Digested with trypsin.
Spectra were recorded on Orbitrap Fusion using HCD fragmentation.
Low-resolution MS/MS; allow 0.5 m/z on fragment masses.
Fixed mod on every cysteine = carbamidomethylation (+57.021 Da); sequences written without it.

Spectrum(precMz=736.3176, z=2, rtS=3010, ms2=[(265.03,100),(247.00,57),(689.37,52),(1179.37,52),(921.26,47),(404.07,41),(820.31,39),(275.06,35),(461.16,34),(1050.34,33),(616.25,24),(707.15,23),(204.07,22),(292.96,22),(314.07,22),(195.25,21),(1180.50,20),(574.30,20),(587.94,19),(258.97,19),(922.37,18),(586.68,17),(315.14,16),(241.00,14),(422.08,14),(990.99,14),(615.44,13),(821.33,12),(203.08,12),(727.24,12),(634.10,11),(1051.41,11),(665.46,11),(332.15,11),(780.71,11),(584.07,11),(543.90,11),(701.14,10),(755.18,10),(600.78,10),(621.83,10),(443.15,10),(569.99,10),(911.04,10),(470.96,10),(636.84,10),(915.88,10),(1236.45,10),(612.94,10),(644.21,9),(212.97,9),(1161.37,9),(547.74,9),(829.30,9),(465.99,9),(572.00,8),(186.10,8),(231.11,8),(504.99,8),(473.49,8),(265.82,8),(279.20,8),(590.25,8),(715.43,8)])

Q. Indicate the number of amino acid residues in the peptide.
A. 12 residues.

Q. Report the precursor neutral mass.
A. By the relation M = (m/z − 1.00728) × 2, M is 1470.621 Da.

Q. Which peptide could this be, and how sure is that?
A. EYEETMDIEQGK
How sure: high, 99%

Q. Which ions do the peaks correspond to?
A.
| m/z | ion |
|---|---|
| 204.07 | y2 |
| 332.15 | y3 |
| 461.16 | y4 |
| 574.30 | y5 |
| 689.37 | y6 |
| 820.31 | y7 |
| 921.26 | y8 |
| 1050.34 | y9 |
| 1179.37 | y10 |
| 590.25 | y10^2 |
| 292.96 | b2 |
| 422.08 | b3 |
| 186.10 | y2-H2O |
| 314.07 | y3-H2O |
| 443.15 | y4-H2O |
| 275.06 | b2-H2O |
| 404.07 | b3-H2O |
| 634.10 | b5-H2O |
| 265.03 | a2 |
| 727.24 | p-H2O^2 |
| 821.33 | y7 isotope |
| 922.37 | y8 isotope |
| 1051.41 | y9 isotope |
| 1180.50 | y10 isotope |

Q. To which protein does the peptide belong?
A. Peptidase M16 inactive domain protein (HMPREF0389_00298, D6GRU2), residues 244 to 255.

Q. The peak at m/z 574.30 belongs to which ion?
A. The peak at m/z 574.30 is y5: the last 5 residues (IEQGK), charge 1+.